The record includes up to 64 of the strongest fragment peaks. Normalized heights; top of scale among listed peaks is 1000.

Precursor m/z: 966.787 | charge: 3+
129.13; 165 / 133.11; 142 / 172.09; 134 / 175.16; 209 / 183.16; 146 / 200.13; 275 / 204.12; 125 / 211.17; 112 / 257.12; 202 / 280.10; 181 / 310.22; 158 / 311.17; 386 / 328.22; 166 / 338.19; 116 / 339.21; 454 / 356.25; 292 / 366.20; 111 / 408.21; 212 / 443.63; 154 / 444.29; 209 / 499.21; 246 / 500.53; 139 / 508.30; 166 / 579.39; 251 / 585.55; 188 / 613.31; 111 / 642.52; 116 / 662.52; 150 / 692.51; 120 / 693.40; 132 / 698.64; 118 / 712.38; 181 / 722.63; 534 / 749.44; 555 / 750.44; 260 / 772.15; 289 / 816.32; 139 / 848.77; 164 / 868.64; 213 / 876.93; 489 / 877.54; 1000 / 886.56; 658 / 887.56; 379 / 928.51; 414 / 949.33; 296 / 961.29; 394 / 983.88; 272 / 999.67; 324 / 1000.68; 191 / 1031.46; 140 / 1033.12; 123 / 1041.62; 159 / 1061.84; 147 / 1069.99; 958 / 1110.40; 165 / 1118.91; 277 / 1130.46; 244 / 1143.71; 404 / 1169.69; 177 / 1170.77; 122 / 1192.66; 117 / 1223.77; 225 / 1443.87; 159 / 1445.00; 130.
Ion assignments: 175.16 = y1 +R | 211.17 = y3++ +FV | 508.30 = y4 +S | 579.39 = y5 +A | 692.51 = y6 +I | 749.44 = y7 +G | 886.56 = y8 +H | 999.67 = y9 +I | 500.53 = y9++ | 1169.69 = y11 +GL | 585.55 = y11++ | 642.52 = y12++ +N | 1443.87 = y13 +C[Carbamidomethyl] | 722.63 = y13++ | 772.15 = y14++ +V | 876.93 = y16++ +PL | 949.33 = y18++ +GS | 1118.91 = y21++ +GDS[Phospho] | 200.13 = b2 +QA | 257.12 = b3 +G | 356.25 = b4 +V | 183.16 = b2-NH3 | 338.19 = b4-H2O | 339.21 = b4-NH3 | 499.21 = b5-NH3 | 816.32 = b16-H3PO4++ | 172.09 = a2 | 328.22 = a4 | 1031.46 = a10 | 750.44 = y7 isotope | 887.56 = y8 isotope | 1000.68 = y9 isotope | 1170.77 = y11 isotope | 1445.00 = y13 isotope
Matches:
  QAGVC[Carbamidomethyl]FGDS[Phospho]GSPLVC[Carbamidomethyl]NGLIHGIASFVR, probability 0.55
  QAGVC[Carbamidomethyl]FGDSGS[Phospho]PLVC[Carbamidomethyl]NGLIHGIASFVR, probability 0.40
Too few site-determining ions to place the modification firmly.
Neutral mass: 2897.339 Da

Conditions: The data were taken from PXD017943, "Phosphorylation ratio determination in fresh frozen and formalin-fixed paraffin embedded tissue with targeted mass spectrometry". Source species: Homo sapiens. Conditions of this sample: material: formalin-fixed paraffin-embedded brain tissue; clinical group: glioblastoma multiforme. The instrument was Orbitrap Fusion Lumos. The fragment scans are low resolution (about ±0.5 m/z).